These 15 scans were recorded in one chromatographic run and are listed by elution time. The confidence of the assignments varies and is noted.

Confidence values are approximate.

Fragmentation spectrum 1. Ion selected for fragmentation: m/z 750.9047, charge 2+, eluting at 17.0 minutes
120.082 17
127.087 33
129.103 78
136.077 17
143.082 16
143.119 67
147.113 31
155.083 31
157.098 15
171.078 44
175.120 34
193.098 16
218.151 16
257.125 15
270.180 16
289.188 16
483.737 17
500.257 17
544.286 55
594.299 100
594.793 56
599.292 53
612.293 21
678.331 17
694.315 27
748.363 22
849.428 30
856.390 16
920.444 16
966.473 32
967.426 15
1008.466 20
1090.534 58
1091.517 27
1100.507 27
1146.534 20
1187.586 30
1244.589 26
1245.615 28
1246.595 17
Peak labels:
147.113  y1 +K
218.151  y2 +A
289.188  y3 +A
1146.534  y12
1245.615  y13 +V
500.257  b9^2
129.103  y1-H2O
Putative peptide: IK(me)VAEDEAEAAAAAK
Probability: 40%

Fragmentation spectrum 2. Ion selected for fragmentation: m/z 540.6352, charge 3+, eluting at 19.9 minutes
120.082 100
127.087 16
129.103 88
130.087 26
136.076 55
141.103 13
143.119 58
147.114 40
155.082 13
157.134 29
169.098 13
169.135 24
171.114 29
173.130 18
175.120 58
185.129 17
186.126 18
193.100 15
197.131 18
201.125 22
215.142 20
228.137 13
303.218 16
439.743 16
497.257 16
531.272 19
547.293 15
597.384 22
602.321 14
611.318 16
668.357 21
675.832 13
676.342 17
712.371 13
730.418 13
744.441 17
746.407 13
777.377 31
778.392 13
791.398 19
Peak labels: none made
Putative peptide: none found

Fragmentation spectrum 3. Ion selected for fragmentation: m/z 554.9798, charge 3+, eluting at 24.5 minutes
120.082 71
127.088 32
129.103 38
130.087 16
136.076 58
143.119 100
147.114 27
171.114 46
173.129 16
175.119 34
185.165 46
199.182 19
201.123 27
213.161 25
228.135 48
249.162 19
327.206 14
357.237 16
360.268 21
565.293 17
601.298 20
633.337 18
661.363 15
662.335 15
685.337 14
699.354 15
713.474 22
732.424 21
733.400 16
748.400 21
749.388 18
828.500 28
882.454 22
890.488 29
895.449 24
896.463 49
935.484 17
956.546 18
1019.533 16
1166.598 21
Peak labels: none made
Putative peptide: no confident match

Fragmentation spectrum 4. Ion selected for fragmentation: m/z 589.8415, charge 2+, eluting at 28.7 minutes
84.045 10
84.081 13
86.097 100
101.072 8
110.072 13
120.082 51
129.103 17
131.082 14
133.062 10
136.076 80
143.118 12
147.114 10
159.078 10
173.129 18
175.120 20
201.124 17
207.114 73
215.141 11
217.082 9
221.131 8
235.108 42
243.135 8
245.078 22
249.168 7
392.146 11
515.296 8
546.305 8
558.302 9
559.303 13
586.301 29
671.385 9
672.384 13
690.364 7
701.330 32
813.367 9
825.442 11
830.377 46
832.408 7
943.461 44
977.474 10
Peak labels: none made
Putative peptide: none found

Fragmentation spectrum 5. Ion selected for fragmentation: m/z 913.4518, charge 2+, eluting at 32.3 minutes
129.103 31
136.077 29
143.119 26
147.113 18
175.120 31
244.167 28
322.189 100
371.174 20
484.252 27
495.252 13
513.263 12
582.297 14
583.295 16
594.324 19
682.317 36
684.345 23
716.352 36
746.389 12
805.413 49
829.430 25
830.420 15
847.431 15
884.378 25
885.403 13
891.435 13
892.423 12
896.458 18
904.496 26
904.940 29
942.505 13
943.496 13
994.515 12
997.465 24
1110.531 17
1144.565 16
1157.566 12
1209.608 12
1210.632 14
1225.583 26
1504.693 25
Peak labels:
175.120  y1 +R
322.189  y2 +F
682.317  y6
884.378  y8 +SD
997.465  y9 +I
1110.531  y10 +I
1225.583  y11 +D
684.345  y12^2 +K(me)
805.413  y14^2 +LE
716.352  b6
829.430  b7 +I
942.505  b8 +I
1144.565  b10 +SD
1504.693  b14
904.940  precursor-NH3^2
Putative peptide: TDLEK(me)DIISDTSGDFR
Probability: 85%
Mods: methylation on K5 | Matched intensity: 52%

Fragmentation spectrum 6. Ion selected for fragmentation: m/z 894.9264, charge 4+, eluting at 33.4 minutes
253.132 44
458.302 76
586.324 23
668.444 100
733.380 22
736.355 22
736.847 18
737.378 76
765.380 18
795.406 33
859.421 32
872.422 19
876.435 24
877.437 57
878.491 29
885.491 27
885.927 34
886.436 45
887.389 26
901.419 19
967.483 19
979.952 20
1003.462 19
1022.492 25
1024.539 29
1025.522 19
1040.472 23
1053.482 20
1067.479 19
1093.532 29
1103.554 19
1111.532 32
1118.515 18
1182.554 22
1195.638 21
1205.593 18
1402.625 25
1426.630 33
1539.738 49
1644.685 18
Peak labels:
586.324  y5
733.380  y6 +F
1024.539  y9 +GPH
979.952  y19^2
1053.482  y20^2 +F
1040.472  y28^3
765.380  b7
1205.593  b11
736.355  b13^2 +HE
1003.462  b18^2
1067.479  b20^2 +AG
1426.630  y13-NH3
Putative peptide: GLTEGLH(cam)GFHVHEFGDNTAGC(cam)TSAGPHFNPLSR
Probability: 15%
Also possible: GLTEGLHGFH(cam)VHEFGDNTAGC(cam)TSAGPHFNPLSR - 10%

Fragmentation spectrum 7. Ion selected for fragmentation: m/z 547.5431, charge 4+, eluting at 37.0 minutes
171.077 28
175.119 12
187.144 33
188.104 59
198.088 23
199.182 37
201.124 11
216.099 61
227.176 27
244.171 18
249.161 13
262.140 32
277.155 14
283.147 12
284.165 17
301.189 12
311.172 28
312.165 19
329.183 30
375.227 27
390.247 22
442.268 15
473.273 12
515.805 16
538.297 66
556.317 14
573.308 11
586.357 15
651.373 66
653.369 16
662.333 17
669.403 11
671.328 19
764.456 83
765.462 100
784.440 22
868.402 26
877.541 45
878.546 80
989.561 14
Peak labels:
473.273  y4
586.357  y5 +L
442.268  b4
573.308  b5 +M
Putative peptide: LK(me)GEMMDLQHGSLFLQTPK
Probability: 30%
Also possible: LKGE(me)MMDLQHGSLFLQTPK - 10%

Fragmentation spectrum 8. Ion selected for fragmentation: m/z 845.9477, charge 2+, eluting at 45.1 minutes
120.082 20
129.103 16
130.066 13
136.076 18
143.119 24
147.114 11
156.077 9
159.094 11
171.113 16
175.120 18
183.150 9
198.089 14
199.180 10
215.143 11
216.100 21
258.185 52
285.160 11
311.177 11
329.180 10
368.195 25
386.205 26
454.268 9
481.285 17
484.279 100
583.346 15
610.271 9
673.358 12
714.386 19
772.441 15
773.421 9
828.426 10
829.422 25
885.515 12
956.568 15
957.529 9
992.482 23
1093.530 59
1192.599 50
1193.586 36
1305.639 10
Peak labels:
258.185  y2 +PK(me)
484.279  y4 +PE
583.346  y5 +V
714.386  y6 +M
829.422  y7 +D
992.482  y8 +Y
1093.530  y9 +T
1192.599  y10 +V
171.113  b2 +GI
285.160  b3 +N
386.205  b4 +T
368.195  b4-H2O
481.285  b5-H2O
143.119  a2
198.089  int NT-H2O
216.100  int NT
136.076  imm Y
Putative peptide: GINTLVTYDMVPEPK(me)
Probability: 40%
Also possible: GINTLVTYDMVPE(me)PK - 10%

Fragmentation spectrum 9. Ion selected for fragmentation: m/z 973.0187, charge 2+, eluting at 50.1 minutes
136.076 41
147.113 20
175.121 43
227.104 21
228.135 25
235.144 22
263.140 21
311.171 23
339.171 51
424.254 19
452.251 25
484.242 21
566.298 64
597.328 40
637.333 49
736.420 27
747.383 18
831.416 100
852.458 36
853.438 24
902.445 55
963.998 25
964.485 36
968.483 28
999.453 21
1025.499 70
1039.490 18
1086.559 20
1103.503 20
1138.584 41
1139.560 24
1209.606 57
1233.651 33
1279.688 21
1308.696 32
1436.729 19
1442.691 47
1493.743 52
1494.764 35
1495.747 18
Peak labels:
175.121  y1 +R
831.416  y8
968.483  y9 +H
1025.499  y10 +G
1138.584  y11 +L
1209.606  y12 +A
1308.696  y13 +V
1436.729  y15 +GA
1493.743  y16 +G
747.383  y16^2
852.458  y18^2 +PL
339.171  b3 +(fo)-VNP
452.251  b4 +L
566.298  b6 +GG
637.333  b7 +A
597.328  b13-H2O^2
311.171  a3
424.254  a4
963.998  precursor-H2O^2
964.485  precursor-NH3^2
228.135  int LGG
Putative peptide: (fo)-VNPLGGAVALGHPLGC(cam)TGAR
Probability: 90%
Mods: formylation on the N-terminus and carbamidomethylation on C16 | Matched intensity: 62%

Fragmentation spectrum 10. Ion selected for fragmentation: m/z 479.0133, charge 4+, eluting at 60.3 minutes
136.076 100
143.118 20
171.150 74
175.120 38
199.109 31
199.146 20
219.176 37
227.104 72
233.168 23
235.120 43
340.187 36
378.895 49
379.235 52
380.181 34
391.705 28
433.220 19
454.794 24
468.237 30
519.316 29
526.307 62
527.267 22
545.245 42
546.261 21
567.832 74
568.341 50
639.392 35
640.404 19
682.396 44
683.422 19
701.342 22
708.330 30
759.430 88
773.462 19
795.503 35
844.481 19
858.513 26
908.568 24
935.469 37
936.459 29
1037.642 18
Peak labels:
175.120  y1 +R
682.396  y5
795.503  y6 +L
908.568  y7 +L
454.794  y7^2
519.316  y8^2 +E
567.832  y9^2 +P
378.895  y9^3
235.120  b2 +HP
545.245  b4 +YF
340.187  int PEL
136.076  imm Y
Putative peptide: HPYFYAPELLFFAK(me)R
Probability: 85%
Mods: methylation on K14 | Matched intensity: 36%

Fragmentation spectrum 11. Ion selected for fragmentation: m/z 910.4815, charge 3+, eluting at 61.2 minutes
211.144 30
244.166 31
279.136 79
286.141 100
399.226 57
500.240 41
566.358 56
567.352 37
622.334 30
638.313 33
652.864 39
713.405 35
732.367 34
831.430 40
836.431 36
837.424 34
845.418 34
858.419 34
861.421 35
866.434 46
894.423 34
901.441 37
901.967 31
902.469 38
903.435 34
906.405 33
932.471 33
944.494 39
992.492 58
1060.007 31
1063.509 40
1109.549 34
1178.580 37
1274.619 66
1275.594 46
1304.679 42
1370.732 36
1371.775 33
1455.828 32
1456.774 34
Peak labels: none made
Putative peptide: unassigned

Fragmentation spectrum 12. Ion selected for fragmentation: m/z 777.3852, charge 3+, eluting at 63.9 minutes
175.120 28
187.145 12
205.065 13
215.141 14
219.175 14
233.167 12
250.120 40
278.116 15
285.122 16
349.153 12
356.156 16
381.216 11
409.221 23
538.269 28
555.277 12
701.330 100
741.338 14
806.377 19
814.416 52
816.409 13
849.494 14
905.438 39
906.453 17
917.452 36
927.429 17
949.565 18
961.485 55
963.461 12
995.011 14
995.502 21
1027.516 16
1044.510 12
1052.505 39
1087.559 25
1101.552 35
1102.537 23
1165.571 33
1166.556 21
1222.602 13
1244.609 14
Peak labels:
175.120  y1 +R
409.221  y3 +YA
538.269  y4 +E
701.330  y5 +Y
814.416  y6 +L
961.485  y7 +F
278.116  b2 +NY
349.153  b3 +A
806.377  b7
905.438  b8 +V
1052.505  b9 +F
1165.571  b10 +L
1222.602  b11 +G
250.120  a2
205.065  int GM(ox)
Putative peptide: NYAEAK(me)DVFLGM(ox)FLYEYAR
Probability: 55%
Also possible: NYAE(me)AKDVFLGM(ox)FLYEYAR - 20%; NYAEAKD(me)VFLGM(ox)FLYEYAR - 15%

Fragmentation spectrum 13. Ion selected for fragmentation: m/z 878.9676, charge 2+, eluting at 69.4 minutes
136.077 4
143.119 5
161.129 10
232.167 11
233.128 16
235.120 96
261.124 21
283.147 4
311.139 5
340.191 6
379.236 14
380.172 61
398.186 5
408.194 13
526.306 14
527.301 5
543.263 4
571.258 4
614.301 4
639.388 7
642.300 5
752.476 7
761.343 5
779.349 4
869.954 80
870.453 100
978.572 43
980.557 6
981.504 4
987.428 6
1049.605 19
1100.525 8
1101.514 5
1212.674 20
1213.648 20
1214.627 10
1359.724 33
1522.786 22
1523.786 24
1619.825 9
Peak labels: none made
Putative peptide: unidentified

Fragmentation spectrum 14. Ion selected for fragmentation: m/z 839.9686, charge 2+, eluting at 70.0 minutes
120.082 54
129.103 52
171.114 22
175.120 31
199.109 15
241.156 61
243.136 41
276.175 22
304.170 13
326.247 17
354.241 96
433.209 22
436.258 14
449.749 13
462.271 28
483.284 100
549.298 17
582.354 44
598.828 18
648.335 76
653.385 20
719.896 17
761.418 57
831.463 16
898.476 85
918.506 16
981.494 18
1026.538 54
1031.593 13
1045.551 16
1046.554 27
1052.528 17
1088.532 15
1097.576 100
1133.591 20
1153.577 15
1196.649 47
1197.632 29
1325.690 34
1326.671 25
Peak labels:
175.120  y1 +R
462.271  y4 +STV
648.335  y6 +GE
761.418  y7 +L
898.476  y8 +H
449.749  y8^2
1026.538  y9 +Q
1097.576  y10 +A
549.298  y10^2
1196.649  y11 +V
598.828  y11^2
1325.690  y12 +E
719.896  y13^2 +L
241.156  b2 +(fo)-LV
354.241  b3 +L
483.284  b4 +E
582.354  b5 +V
653.385  b6 +A
918.506  b8 +QH
1031.593  b9 +L
326.247  a3
171.114  int VA
243.136  int LE
Putative peptide: (fo)-LVLEVAQHLGESTVR
Probability: 85%
Mods: formylation on the N-terminus | Matched intensity: 72%

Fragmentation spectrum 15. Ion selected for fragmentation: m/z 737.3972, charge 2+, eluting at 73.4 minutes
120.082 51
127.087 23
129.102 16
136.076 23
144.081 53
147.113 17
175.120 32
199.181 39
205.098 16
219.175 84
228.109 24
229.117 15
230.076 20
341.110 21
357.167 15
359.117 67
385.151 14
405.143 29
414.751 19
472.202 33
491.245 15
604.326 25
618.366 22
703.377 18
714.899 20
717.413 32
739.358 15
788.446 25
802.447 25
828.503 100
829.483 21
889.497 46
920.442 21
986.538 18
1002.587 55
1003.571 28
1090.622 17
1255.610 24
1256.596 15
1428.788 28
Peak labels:
175.120  y1 +R
491.245  y4 +QGM
604.326  y5 +I
717.413  y6 +I
788.446  y7 +A
889.497  y8 +T
1002.587  y9 +L
230.076  b2 +(fo)-SN
359.117  b3 +E
472.202  b4 +I
341.110  b3-H2O
739.358  b7-H2O
Putative peptide: (fo)-SNEILTAIIQGMR
Probability: 80%
Also possible: S(fo)NEILTAIIQGMR - 5%

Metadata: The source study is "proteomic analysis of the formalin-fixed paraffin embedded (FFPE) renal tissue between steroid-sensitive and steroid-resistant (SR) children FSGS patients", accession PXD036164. Material from Homo sapiens was analysed. Protease: trypsin. Fragmentation by HCD; spectra measured on Q Exactive HF.